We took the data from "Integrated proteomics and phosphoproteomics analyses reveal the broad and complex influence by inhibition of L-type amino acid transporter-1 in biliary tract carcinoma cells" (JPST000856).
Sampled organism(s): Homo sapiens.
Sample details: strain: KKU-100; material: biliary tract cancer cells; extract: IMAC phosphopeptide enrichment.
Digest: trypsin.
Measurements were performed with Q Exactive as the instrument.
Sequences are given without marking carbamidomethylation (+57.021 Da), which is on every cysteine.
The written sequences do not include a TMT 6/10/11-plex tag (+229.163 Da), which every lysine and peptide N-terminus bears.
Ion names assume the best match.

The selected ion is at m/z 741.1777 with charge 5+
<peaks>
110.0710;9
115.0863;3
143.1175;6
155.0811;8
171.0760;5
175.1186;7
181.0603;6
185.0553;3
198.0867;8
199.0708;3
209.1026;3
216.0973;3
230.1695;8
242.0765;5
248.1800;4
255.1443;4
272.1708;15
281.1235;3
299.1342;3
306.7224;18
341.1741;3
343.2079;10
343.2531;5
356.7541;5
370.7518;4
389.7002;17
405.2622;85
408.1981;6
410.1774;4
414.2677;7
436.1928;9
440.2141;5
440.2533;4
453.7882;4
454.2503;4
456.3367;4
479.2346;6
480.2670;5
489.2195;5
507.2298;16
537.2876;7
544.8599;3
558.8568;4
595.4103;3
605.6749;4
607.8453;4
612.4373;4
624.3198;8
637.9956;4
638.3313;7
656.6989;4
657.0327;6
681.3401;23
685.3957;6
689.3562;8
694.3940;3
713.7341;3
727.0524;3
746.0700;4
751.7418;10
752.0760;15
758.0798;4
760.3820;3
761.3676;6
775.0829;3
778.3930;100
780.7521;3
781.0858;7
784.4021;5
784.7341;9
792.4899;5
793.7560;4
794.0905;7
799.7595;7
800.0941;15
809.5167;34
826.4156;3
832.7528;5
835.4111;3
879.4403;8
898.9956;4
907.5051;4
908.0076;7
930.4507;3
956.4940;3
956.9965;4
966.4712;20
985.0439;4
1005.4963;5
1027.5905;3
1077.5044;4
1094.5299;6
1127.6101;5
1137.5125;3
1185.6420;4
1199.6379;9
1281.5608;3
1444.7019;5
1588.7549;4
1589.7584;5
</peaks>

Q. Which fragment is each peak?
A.
- y1, 175.1186
- y2, 272.1708
- y3, 343.2079
- y4, 480.2670
- y5, 537.2876
- y6, 624.3198
- y7, 681.3401
- y7++, 341.1741
- y8, 778.3930
- y8++, 389.7002
- y9, 879.4403
- y10, 966.4712
- y11, 1094.5299
- b1, 343.2531
- b2, 456.3367
- b3, 612.4373
- b3++, 306.7224
- b4++, 370.7518
- b5++, 454.2503
- b8++, 607.8453
- b14++, 956.4940
- b14+++, 637.9956
- b16+++, 689.3562
- b17+++, 727.0524
- b19+++, 784.4021
- y2-NH3, 255.1443
- y8-H2O, 760.3820
- y8-NH3, 761.3676
- y11-NH3, 1077.5044
- b3-NH3, 595.4103
- b5-H3PO4, 809.5167
- b5-H3PO4++, 405.2622
- b6-H3PO4++, 453.7882
- b8-H3PO4++, 558.8568
- int(PG), 155.0811
- int(QS-H2O), 198.0867
- int(HA), 209.1026
- int(QS), 216.0973
- int(PGSG), 299.1342
- int(PGSGH), 436.1928
- int(PGLGD), 440.2141
- int(PGSGHA), 507.2298
- Imm-H, 110.0710
- cleaved tag, 230.1695
- b14+++ M+1, 638.3313
- b19+++ M+1, 784.7341
- b14++ M+1, 956.9965

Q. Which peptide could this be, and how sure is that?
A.
#1 LLRQS(ph)PPLPGREEEPGLGDSGIQSTPGSGHAPR (0.99)

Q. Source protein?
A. Palmitoyltransferase ZDHHC5 (ZDHHC5, Q9C0B5), residues 550 to 582.

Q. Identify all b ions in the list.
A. b1, b2, b3, b4, b5, b8, b14, b16, b17 and b19.